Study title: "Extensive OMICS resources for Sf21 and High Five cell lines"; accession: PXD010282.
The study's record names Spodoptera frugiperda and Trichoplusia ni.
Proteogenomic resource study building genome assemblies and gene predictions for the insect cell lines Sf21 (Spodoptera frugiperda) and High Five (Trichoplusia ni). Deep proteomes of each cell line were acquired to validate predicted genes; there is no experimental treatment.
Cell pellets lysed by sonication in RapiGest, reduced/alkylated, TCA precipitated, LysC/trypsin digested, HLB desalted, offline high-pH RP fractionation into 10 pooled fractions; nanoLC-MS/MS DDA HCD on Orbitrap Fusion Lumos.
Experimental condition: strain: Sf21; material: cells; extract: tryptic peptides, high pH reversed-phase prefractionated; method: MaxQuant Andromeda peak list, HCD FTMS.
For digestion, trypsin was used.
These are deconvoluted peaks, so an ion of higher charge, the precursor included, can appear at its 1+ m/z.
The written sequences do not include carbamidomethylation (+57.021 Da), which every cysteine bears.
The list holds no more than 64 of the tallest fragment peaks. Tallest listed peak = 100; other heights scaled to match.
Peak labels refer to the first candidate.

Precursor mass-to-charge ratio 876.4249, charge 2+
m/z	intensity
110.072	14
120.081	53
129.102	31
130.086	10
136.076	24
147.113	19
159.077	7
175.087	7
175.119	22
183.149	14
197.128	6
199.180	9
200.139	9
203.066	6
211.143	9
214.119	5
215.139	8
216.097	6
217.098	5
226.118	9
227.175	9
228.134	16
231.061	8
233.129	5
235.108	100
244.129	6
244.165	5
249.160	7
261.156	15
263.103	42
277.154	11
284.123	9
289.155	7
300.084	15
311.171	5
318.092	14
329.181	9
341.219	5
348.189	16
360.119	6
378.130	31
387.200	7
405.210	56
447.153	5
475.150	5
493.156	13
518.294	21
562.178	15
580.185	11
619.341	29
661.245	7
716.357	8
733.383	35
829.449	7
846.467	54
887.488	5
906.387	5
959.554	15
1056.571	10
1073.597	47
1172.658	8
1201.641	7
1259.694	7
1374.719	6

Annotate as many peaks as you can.
* 120.081 = immonium F
* 129.102 = y1-18
* 130.086 = y1-17
* 147.113 = y1
* 197.128 = internal TL-18
* 199.180 = internal IL-28
* 200.139 = internal NI-28
* 203.066 = internal DS
* 214.119 = internal VN
* 215.139 = internal TL
* 216.097 = internal NT
* 227.175 = internal IL
* 228.134 = internal NI
* 231.061 = internal DD
* 235.108 = a2
* 244.129 = y2-17
* 261.156 = y2
* 263.103 = b2
* 300.084 = internal DDS-18
* 311.171 = internal LNT-18
* 318.092 = internal DDS
* 329.181 = internal LNT
* 341.219 = internal NIL
* 348.189 = y3
* 360.119 = b3-18
* 378.130 = b3
* 387.200 = y4-18
* 405.210 = y4
* 475.150 = b4-18
* 493.156 = b4
* 518.294 = y5
* 562.178 = b5-18
* 580.185 = b5
* 619.341 = y6
* 661.245 = b6-18
* 716.357 = y7-17
* 733.383 = y7
* 829.449 = y8-17
* 846.467 = y8
* 906.387 = b8
* 959.554 = y9
* 1056.571 = y10-17
* 1073.597 = y10
* 1172.658 = y11
* 1259.694 = y12
* 1374.719 = y13

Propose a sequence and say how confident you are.
N(deam)FDDSVNILNTLGSNK
Estimated probability: 99%
Competing matches: nothing close